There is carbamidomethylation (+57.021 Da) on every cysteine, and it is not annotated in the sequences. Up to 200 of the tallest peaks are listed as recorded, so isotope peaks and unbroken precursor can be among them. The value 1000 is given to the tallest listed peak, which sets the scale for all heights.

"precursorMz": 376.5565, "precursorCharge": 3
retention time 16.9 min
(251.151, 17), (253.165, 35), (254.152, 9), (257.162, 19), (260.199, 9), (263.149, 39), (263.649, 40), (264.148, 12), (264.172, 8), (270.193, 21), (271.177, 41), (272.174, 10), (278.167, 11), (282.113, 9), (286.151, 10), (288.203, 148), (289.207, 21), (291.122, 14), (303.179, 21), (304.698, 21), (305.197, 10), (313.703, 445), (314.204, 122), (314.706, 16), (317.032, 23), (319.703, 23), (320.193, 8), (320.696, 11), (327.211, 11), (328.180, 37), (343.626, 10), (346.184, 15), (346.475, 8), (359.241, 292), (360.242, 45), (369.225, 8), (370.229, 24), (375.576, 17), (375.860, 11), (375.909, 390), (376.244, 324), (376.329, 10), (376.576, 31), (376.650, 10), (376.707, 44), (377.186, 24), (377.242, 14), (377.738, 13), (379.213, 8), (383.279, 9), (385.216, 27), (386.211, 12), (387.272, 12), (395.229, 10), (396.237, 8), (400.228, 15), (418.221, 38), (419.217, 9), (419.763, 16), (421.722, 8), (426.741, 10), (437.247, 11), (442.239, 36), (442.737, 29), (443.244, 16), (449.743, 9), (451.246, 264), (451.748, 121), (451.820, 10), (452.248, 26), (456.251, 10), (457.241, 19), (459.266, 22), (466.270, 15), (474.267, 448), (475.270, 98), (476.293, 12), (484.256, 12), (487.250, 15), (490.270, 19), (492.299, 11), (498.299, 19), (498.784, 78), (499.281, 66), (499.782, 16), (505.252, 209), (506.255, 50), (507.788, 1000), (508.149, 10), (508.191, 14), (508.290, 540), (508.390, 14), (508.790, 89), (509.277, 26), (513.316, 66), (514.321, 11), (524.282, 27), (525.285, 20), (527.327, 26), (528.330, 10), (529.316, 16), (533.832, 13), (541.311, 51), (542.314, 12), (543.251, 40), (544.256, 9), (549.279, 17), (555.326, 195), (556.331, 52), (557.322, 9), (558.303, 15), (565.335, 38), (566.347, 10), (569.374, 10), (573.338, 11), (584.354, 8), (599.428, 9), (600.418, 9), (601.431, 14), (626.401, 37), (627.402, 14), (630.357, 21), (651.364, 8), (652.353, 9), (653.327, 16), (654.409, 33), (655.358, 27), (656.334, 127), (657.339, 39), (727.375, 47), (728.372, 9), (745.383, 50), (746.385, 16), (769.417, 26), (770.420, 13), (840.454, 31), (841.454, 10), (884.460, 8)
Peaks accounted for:
* 288.203 = y(2) +LR
* 359.241 = y(3) +A
* 474.267 = y(4) +D
* 573.338 = y(5) +V
* 630.357 = y(6) +G
* 745.383 = y(7) +D
* 451.246 = y(8)(2+) +R
* 507.788 = y(9)(2+) +L
* 383.279 = b(3) +ILR
* 498.299 = b(4) +D
* 555.326 = b(5) +G
* 278.167 = b(5)(2+)
* 769.417 = b(7) +VD
* 385.216 = b(7)(2+)
* 840.454 = b(8) +A
* 270.193 = y(2)-H2O
* 271.177 = y(2)-NH3
* 456.251 = y(4)-H2O
* 457.241 = y(4)-NH3
* 727.375 = y(7)-H2O
* 884.460 = y(8)-NH3
* 442.239 = y(8)-H2O(2+)
* 498.784 = y(9)-H2O(2+)
* 527.327 = a(5)
* 289.207 = y(2) 13C
* 360.242 = y(3) 13C
* 442.737 = y(8)-H2O(2+) 13C
* 451.748 = y(8)(2+) 13C
* 452.248 = y(8)(2+) 13C2
* 475.270 = y(4) 13C
* 508.290 = y(9)(2+) 13C
* 508.790 = y(9)(2+) 13C2
* 528.330 = a(5) 13C
* 556.331 = b(5) 13C
* 728.372 = y(7)-H2O 13C
* 746.385 = y(7) 13C
* 770.420 = b(7) 13C
* 841.454 = b(8) 13C
Proposed peptide: ILRDGVDALR
Reliability: 99%
Calculated monoisotopic mass: 1126.6459 Da | Precursor error: +1.6 ppm | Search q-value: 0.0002 | Species: Myxococcus xanthus

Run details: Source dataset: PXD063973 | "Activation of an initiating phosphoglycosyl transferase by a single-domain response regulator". Species of origin: Myxococcus xanthus DK 1622. The sample: strain: DK1622 background; material: cells. For digestion, trypsin was used. Peptides were fragmented with HCD and the spectra were recorded on Orbitrap Exploris 480.